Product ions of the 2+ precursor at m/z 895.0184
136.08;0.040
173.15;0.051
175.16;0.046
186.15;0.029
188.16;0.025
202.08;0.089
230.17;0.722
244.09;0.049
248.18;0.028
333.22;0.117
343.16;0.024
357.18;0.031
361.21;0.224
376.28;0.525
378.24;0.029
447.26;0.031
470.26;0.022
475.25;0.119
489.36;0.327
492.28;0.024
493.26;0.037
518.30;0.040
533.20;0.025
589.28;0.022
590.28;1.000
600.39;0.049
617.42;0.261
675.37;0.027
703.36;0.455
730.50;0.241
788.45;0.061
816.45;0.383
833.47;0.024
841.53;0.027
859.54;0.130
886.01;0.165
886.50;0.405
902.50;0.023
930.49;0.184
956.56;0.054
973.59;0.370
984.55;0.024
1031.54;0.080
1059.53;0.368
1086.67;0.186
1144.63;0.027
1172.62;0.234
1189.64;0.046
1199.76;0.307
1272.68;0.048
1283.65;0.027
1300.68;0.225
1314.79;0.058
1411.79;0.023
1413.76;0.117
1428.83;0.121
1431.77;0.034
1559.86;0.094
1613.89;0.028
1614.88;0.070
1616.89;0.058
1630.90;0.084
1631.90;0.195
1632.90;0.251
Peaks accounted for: 230.17 tag ion; 244.09 internal NE; 333.22 a1; 343.16 internal NDL; 357.18 internal INE; 361.21 b1; 376.28 y1; 447.26 a2; 470.26 internal LINE; 475.25 b2; 489.36 y2; 590.28 b3; 617.42 y3; 675.37 a4; 703.36 b4; 730.50 y4; 788.45 a5; 816.45 b5; 841.53 y5-H2O; 859.54 y5; 886.01 p-H2O^2+; 886.50 p-NH3^2+; 902.50 a6; 930.49 b6; 956.56 y6-NH3; 973.59 y6; 1031.54 a7; 1059.53 b7; 1086.67 y7; 1144.63 a8; 1172.62 b8; 1199.76 y8; 1272.68 a9; 1283.65 b9-NH3; 1300.68 b9; 1314.79 y9; 1411.79 y10-NH3; 1413.76 b10; 1428.83 y10
Top candidate: [TMT6plex]-MNDLINELQLK[TMT6plex]
Confidence in the match: 99%
Also possible: none close
Mods: a TMT 6/10/11-plex tag on the N-terminus and a TMT 6/10/11-plex tag on K11 | Monoisotopic mass: 1788.0221 Da | Precursor error: +0.1 ppm | Intensity explained: 84% | Bond coverage: 10 of 10 | From protein: histidine kinase (EU348_00720, A0A411DHD1) | Location: 1-11 | Neutral mass: 1788.022 Da | Residues the ladder does not order: none

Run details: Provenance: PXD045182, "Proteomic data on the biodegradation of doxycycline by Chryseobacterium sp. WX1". Origin (species): Chryseobacterium sp. P567. Sample conditions: strain: WX1; material: cells; time: 24 h; medium: doxycycline degradation medium. Proteins were proteolysed with trypsin. Run on Orbitrap Exploris 480, fragmented with HCD.